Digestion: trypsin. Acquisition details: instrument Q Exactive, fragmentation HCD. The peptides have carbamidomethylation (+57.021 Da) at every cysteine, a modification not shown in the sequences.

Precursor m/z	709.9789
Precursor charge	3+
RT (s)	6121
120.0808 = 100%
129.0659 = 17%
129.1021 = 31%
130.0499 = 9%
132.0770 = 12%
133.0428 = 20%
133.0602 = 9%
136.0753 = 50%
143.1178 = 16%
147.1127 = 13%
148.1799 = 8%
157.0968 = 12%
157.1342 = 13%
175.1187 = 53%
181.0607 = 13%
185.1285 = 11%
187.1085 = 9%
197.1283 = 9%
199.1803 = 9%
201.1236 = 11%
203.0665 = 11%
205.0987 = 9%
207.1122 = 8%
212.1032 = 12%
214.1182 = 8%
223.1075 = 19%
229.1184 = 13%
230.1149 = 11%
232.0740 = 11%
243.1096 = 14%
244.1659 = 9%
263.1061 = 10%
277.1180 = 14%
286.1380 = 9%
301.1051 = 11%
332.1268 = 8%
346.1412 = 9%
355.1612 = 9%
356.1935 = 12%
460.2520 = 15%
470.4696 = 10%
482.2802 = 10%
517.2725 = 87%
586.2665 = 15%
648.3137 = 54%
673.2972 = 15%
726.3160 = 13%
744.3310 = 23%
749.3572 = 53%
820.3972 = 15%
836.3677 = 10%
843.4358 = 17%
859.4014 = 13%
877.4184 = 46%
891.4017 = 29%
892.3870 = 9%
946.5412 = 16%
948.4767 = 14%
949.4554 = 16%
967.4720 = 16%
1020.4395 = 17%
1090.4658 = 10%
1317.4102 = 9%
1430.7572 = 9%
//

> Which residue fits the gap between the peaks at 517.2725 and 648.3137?
A residue mass of 131.0405, that of methionine (M), matches the observed gap of 131.0412.

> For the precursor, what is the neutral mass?
2126.915 Da, where the mass equals 3 times (m/z − 1.00728).

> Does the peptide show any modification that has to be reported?
None to report.

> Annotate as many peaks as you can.
m/z 120.0808: Imm-F
m/z 129.0659: internal-AG
m/z 129.1021: internal-GV-CO
m/z 133.0428: Imm-C(cam)
m/z 157.0968: internal-GV
m/z 175.1187: y1
m/z 201.1236: internal-VE-CO
m/z 203.0665: b2
m/z 212.1032: internal-GAT-H2O
m/z 214.1182: internal-GGV
m/z 229.1184: internal-VE
m/z 230.1149: internal-GAT
m/z 232.0740: internal-CA
m/z 277.1180: internal-FE
m/z 286.1380: internal-GVE
m/z 332.1268: b3-H2O
m/z 460.2520: y4
m/z 517.2725: y5
m/z 586.2665: b5
m/z 648.3137: y6
m/z 673.2972: b6
m/z 726.3160: b7-H2O
m/z 744.3310: b7
m/z 749.3572: y7
m/z 820.3972: y8
m/z 859.4014: y9-H2O
m/z 877.4184: y9
m/z 891.4017: b8
m/z 1020.4395: b9

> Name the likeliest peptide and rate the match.
DSFVHSAFECAGATMGGVER
Match probability: 99%

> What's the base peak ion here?
The identity of the m/z 120.0808 peak is Imm-F: the immonium ion of phenylalanine.